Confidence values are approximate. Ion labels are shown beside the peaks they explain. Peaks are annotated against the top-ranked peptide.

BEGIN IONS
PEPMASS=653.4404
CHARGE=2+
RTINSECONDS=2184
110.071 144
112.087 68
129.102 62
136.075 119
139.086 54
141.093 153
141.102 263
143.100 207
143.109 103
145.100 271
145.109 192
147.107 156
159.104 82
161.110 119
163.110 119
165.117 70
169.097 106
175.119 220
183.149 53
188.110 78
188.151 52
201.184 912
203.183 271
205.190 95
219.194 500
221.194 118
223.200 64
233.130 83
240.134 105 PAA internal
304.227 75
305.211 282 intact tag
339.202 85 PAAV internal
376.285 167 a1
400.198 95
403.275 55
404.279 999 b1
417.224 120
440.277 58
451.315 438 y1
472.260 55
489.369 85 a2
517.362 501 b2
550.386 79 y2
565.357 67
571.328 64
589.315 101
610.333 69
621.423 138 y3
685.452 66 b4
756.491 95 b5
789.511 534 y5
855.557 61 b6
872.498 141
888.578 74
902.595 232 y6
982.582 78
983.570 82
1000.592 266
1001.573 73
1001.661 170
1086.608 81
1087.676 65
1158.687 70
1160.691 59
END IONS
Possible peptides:
1) (+304.21)-VLPAAVK(+304.21)	firm, 98%
Monoisotopic mass: 1304.8641 Da; Explained intensity: 37%; Bonds covered: 5 of 6

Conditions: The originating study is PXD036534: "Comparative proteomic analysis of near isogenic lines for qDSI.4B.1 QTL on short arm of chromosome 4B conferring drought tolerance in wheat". Organism of origin: Triticum aestivum. Conditions of this sample: strain: near-isogenic line pair qDSI.4B.1-8; material: flag leaf; time: 7 days after anthesis; fraction: 8. The protease here was trypsin. Spectrometer: Q Exactive HF.